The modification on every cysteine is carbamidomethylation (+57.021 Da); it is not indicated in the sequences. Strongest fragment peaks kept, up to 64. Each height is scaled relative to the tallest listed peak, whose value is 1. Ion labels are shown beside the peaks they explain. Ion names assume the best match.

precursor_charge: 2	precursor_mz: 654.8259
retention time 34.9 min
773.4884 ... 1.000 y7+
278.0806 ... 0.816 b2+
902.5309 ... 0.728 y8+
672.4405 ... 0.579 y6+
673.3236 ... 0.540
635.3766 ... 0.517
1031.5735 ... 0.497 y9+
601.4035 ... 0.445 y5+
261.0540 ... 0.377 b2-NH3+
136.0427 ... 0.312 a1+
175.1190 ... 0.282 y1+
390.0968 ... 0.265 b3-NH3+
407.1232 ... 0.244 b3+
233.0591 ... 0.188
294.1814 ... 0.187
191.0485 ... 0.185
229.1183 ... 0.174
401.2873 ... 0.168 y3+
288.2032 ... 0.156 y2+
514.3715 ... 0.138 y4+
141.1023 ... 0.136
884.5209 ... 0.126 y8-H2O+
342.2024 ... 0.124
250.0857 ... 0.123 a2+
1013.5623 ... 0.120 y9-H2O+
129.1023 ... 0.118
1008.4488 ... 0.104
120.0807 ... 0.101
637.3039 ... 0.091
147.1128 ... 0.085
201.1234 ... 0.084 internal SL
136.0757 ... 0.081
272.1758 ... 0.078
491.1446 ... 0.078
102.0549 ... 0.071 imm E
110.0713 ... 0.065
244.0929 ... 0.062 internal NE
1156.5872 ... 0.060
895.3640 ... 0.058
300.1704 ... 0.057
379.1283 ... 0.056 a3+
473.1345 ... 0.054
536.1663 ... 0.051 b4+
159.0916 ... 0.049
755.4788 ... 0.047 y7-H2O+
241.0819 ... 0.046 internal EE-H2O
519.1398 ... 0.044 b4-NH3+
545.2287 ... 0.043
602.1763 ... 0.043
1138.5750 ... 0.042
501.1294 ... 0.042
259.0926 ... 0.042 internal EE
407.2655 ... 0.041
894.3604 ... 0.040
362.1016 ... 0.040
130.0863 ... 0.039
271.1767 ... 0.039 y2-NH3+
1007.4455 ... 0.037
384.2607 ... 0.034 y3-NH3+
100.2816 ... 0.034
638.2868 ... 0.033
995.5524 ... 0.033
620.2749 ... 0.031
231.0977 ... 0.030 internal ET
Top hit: M(+31.99)NEETASLLLR
How sure: fairly confident, 85%
Monoisotopic mass: 1307.6391 Da
Explained intensity: 66%
Bonds covered: 9 of 10
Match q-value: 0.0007
Stretches of unproven order: M1-N2

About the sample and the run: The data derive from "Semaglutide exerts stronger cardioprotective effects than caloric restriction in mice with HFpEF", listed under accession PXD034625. Organism: Mus musculus. Cleaved with trypsin. Fragmentation: HCD.